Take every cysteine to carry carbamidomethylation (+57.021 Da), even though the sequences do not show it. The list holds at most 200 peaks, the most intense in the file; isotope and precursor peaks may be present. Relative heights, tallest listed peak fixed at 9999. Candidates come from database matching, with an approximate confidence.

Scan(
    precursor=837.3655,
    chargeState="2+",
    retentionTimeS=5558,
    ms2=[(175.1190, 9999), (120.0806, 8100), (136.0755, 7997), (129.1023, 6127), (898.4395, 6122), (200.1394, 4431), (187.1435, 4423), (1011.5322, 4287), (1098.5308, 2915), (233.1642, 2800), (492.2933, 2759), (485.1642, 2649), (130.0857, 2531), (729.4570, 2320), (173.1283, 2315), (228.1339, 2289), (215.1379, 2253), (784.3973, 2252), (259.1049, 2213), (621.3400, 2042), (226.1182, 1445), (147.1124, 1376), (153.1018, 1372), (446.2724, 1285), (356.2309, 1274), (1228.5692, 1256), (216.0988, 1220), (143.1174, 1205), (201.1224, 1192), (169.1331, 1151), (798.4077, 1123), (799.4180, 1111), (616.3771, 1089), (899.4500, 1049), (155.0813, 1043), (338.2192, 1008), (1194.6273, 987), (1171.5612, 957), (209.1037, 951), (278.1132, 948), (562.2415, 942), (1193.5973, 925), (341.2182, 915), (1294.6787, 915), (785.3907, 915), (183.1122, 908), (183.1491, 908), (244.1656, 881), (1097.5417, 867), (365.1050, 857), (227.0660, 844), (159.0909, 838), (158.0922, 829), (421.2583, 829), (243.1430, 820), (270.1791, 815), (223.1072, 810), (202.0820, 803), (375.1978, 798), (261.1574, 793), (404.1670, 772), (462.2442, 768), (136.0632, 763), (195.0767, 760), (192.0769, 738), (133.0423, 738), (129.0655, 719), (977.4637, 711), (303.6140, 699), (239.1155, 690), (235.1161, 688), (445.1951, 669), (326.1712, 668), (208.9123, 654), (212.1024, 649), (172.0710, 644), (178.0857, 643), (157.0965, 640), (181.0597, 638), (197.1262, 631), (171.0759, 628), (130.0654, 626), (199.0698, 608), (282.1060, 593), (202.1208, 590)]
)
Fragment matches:
| m/z | ion |
|---|---|
| 175.1190 | y1 +R |
| 421.2583 | y3 +FV |
| 492.2933 | y4 +A |
| 621.3400 | y5 +E |
| 784.3973 | y6 +Y |
| 898.4395 | y7 +N |
| 1011.5322 | y8 +I |
| 1171.5612 | y9 +C |
| 1228.5692 | y10 +G |
| 158.0922 | y1-NH3 |
| 227.0660 | b2-H2O |
| 485.1642 | b5-H2O |
| 259.1049 | internal SNG |
| 120.0806 | F immonium |
| 133.0423 | C(cam) immonium |
| 136.0755 | Y immonium |
| 899.4500 | y7 iso1 |
Likeliest peptide: EDSNGCINYEAFVR - 0.99
Modified residues: only the fixed ones | Elemental formula: C70H104N20O26S | Monoisotopic mass: 1672.7151 Da | Mass error: +0.8 ppm | Source protein: Myosin light polypeptide 6 (MYL6, P60660) | Location: 133-146 | Neutral mass: 1672.716 Da

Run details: The sample material stems from Homo sapiens. The sample: strain: primary fibroblasts; material: cell pellet; genotype: wild type; time: 0 days of labeling; growth state: confluent quiescent. The spectra were recorded with HCD fragmentation.